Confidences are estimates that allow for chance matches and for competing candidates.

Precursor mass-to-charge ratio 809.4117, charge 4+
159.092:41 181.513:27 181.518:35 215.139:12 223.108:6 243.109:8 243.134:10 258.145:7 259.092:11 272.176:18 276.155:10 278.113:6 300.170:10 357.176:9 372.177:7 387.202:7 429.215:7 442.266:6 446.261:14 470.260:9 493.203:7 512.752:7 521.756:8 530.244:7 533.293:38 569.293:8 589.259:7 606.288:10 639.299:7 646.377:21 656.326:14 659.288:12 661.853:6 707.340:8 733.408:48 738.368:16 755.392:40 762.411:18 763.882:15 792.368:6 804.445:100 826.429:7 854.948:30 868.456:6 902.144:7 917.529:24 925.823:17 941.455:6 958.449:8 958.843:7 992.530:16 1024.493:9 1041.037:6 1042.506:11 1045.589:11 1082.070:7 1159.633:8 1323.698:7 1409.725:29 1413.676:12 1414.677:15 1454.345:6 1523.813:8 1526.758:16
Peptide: IENLDAVADTLEELWISYNQIASLSGIEK, 0.90
Mods: none; Formula: C144H228N34O50; Matched intensity: 71%; Bond coverage: 21 of 28; Protein: Dynein axonemal light chain 1 (LC1, Q9XHH2); Neutral mass: 3233.618 Da; Residues whose order the peaks leave open: I1-E2, D5-A6, L11-E13, W15-I16, G26-I27, E28-K29
Annotation:
159.092 41 immonium W
181.513 27 ?
181.518 35 ?
215.139 12 a2
223.108 6 ?
243.109 8 internal NQ
243.134 10 b2
258.145 7 y2-H2O
259.092 11 internal EE
272.176 18 internal LW-CO
276.155 10 y2
278.113 6 internal YN
300.170 10 internal LW
357.176 9 b3
372.177 7 internal LEE
387.202 7 internal WIS
429.215 7 internal ELW
442.266 6 a4
446.261 14 y4
470.260 9 b4
493.203 7 internal SYNQ
512.752 7 ?
521.756 8 ?
530.244 7 ?
533.293 38 y5
569.293 8 ?
589.259 7 ?
606.288 10 ?
639.299 7 b6-NH3
646.377 21 y6
656.326 14 b6
659.288 12 ?
661.853 6 y12^2
707.340 8 ?
733.408 48 y7
738.368 16 b7-NH3
755.392 40 b7
762.411 18 ?
763.882 15 ?
792.368 6 ?
804.445 100 y8
826.429 7 b8
854.948 30 y15^2
868.456 6 ?
902.144 7 ?
917.529 24 y9
925.823 17 ?
941.455 6 b9
958.449 8 ?
958.843 7 ?
992.530 16 ?
1024.493 9 b10-H2O
1041.037 6 ?
1042.506 11 b10
1045.589 11 y10
1082.070 7 ?
1159.633 8 y11
1323.698 7 ?
1409.725 29 y13
1413.676 12 b13
1414.677 15 b13 M+1
1454.345 6 ?
1523.813 8 ?
1526.758 16 b14

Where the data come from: Organism of origin: Chlamydomonas reinhardtii. Experimental condition: strain: CC-4422 (dhc1b-3, mt+); genotype: dhc1b-3 temperature-sensitive dynein-2 heavy chain mutant; material: cilia; treatment: 34 °C for 10 hours, in situ DSSO cross-linking; medium: Tris-acetate-phosphate (TAP); extract: DSSO cross-linked peptides, size exclusion chromatography fraction; fraction: SEC B2. For digestion, trypsin was used. The instrument in this experiment was Orbitrap Eclipse.